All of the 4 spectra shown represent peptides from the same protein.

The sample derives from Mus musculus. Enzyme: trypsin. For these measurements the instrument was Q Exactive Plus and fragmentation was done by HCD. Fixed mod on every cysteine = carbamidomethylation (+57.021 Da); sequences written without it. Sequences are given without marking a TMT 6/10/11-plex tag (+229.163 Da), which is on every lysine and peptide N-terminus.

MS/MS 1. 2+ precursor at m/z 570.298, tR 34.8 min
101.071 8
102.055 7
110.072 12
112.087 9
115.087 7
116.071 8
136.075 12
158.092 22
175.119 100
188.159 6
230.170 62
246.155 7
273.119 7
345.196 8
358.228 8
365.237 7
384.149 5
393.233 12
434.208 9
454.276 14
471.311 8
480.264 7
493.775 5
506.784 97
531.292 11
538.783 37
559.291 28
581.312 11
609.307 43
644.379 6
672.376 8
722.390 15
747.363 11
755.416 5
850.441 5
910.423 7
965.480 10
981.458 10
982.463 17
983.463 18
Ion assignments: 175.119 -> y1 +R, 531.292 -> y4 +IQD, 747.363 -> y6 +SE, 393.233 -> b1 +Y, 480.264 -> b2 +S, 609.307 -> b3 +E, 722.390 -> b4 +I, 850.441 -> b5 +Q, 965.480 -> b6 +D, 158.092 -> y1-NH3, 273.119 -> y2-NH3, 365.237 -> a1, 581.312 -> a3, 101.071 -> Imm-Q, 102.055 -> Imm-E, 112.087 -> Imm-R-NH3, 136.075 -> Imm-Y, 230.170 -> whole tag
Candidate: YSEIQDR
How sure: 99%
Runners-up: none found

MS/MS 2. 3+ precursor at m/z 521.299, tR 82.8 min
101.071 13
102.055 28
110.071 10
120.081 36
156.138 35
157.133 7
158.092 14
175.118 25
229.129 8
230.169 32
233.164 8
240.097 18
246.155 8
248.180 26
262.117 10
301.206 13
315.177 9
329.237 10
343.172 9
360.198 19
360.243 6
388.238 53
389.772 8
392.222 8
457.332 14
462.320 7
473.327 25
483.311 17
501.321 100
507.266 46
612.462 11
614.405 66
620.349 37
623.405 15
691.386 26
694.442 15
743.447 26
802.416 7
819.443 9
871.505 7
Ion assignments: 175.118 -> y1 +R, 246.155 -> y2 +A, 360.198 -> y3 +N, 507.266 -> y4 +F, 620.349 -> y5 +L, 691.386 -> y6 +A, 819.443 -> y7 +Q, 392.222 -> y10+++ +LLE, 301.206 -> b1 +A, 388.238 -> b2 +S, 501.321 -> b3 +L, 614.405 -> b4 +L, 743.447 -> b5 +E, 871.505 -> b6 +Q, 158.092 -> y1-NH3, 229.129 -> y2-NH3, 343.172 -> y3-NH3, 802.416 -> y7-NH3, 483.311 -> b3-H2O, 360.243 -> a2, 473.327 -> a3, 262.117 -> int(FN), 101.071 -> Imm-Q, 102.055 -> Imm-E, 120.081 -> Imm-F, 230.169 -> whole tag
Candidate: ASLLEQALFNAR
How sure: 99%
Runners-up: none found

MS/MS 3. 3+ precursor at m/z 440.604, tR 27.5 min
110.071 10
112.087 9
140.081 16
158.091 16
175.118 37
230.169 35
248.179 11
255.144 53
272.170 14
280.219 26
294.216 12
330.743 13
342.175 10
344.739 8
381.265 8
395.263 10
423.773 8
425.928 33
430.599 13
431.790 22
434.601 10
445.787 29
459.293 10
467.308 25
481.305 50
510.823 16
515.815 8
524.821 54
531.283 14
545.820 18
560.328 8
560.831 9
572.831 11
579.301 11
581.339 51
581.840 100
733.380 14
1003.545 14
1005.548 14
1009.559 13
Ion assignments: 175.118 -> y1 +R, 272.170 -> y2 +P, 531.283 -> y5 +TAS, 733.380 -> y7 +TT, 294.216 -> b1++ +K, 344.739 -> b2++ +T, 395.263 -> b3++ +T, 445.787 -> b4++ +T, 481.305 -> b5++ +A, 524.821 -> b6++ +S, 158.091 -> y1-NH3, 255.144 -> y2-NH3, 342.175 -> y3-NH3, 515.815 -> b6-H2O++, 434.601 -> precursor-H2O+++, 112.087 -> Imm-R-NH3, 230.169 -> whole tag
Candidate: KTTTASPR
How sure: 99%
Runners-up: none found

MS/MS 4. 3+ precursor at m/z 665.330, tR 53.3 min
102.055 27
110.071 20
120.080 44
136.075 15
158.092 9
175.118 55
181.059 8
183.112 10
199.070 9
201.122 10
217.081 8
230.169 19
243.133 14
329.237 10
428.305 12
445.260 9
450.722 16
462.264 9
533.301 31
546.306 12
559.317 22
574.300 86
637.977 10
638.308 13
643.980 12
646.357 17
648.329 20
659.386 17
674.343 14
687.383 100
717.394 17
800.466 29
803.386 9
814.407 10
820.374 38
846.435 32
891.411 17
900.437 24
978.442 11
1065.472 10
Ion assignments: 175.118 -> y1 +R, 462.264 -> y4 +SSL, 533.301 -> y5 +A, 648.329 -> y6 +D, 820.374 -> y8 +GD, 891.411 -> y9 +A, 978.442 -> y10 +S, 1065.472 -> y11 +S, 445.260 -> b3 +AGS, 574.300 -> b4 +E, 687.383 -> b5 +L, 800.466 -> b6 +L, 158.092 -> y1-NH3, 546.306 -> a4, 659.386 -> a5, 183.112 -> int(SL-H2O), 199.070 -> int(SE-H2O), 201.122 -> int(SL), 217.081 -> int(SE), 243.133 -> int(EL), 102.055 -> Imm-E, 230.169 -> whole tag
Candidate: AGSELLESSAGDDASSLR
How sure: 99%
Runners-up: none found

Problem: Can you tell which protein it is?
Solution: Microtubule-actin cross-linking factor 1, isoforms 6/7 (Macf1, Q69ZZ9).